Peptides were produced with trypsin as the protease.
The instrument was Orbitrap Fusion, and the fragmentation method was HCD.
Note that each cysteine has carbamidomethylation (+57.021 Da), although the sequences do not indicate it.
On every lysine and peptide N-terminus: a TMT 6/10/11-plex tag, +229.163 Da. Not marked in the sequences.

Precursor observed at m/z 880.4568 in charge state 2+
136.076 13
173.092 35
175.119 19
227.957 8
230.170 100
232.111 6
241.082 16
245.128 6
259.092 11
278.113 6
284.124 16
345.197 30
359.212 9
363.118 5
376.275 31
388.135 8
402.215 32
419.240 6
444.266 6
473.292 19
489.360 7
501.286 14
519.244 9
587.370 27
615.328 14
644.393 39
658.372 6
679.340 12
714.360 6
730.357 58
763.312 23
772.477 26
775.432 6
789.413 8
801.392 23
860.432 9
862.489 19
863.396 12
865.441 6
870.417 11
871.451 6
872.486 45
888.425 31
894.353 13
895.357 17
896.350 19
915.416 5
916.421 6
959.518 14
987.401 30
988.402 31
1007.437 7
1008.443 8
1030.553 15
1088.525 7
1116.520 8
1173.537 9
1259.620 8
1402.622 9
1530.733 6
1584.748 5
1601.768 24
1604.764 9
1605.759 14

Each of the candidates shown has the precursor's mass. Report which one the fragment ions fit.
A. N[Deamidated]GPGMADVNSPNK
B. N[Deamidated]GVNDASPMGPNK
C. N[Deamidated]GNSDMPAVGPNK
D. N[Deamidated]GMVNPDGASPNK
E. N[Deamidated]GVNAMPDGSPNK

B fits best.

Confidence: very high
Marked peaks:
230.170  intact tag
345.197  b1
376.275  y1
402.215  b2
473.292  a3
501.286  b3
587.370  y3
615.328  b4
644.393  y4
730.357  b5
775.432  y5
801.392  b6
860.432  a7
870.417  b7-H2O
871.451  p-H2O++
872.486  y6
888.425  b7
959.518  y7
1030.553  y8
1088.525  a9
1116.520  b9
1173.537  b10
1259.620  y10